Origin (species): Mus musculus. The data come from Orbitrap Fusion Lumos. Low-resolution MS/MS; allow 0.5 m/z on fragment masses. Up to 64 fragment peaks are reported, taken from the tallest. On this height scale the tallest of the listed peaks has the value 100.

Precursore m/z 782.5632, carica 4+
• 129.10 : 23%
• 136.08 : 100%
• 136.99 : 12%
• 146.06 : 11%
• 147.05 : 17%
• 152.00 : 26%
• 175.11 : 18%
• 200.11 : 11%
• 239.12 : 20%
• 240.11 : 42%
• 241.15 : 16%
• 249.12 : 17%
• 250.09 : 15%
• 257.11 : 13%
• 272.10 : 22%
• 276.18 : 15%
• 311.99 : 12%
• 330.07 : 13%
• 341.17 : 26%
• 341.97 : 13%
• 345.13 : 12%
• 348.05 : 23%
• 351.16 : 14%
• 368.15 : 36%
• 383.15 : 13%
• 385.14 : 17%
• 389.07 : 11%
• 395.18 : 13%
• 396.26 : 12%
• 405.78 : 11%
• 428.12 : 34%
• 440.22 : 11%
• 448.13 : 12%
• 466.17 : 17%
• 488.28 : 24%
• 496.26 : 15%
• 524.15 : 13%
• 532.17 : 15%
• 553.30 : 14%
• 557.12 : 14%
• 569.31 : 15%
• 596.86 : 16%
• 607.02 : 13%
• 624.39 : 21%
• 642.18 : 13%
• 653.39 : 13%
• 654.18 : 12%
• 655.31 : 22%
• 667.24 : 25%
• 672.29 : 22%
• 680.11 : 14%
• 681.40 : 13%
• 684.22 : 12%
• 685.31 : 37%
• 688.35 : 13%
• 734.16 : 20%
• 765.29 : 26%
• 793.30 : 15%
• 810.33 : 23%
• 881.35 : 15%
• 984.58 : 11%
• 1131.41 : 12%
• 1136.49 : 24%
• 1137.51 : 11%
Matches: unassigned
Observed mass: 3126.224 Da